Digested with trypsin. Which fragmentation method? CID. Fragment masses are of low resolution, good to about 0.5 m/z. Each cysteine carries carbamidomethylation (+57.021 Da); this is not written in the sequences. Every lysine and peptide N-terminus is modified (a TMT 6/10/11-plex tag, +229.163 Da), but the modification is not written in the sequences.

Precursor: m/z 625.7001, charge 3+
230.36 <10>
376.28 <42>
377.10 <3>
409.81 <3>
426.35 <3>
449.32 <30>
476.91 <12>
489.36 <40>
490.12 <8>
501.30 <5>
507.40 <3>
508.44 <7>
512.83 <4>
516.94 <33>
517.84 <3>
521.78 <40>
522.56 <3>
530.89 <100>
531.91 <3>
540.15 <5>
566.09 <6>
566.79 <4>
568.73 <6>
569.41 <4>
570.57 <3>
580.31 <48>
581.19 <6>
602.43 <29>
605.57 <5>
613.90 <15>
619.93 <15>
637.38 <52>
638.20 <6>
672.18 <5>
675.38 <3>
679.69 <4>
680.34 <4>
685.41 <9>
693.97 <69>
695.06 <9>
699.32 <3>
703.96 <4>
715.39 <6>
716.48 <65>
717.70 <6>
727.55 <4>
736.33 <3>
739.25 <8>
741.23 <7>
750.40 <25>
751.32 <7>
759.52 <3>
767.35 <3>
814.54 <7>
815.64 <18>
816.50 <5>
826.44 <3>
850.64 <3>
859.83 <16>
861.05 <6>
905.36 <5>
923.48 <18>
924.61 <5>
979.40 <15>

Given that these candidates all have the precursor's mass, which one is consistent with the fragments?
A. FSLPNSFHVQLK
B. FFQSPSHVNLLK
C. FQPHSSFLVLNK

Option B, FFQSPSHVNLLK.

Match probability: 0.99
What each peak is: 376.28: y1; 476.91: y6 2+; 489.36: y2; 521.78: b7-H2O 2+; 530.89: b7 2+; 580.31: b8 2+; 602.43: y3; 619.93: prec-H2O 3+; 637.38: b9 2+; 693.97: b10 2+; 716.48: y4; 739.25: b4; 750.40: b11 2+ or y11 2+; 815.64: y5; 816.50: y5 isotope; 923.48: b6; 924.61: b6 isotope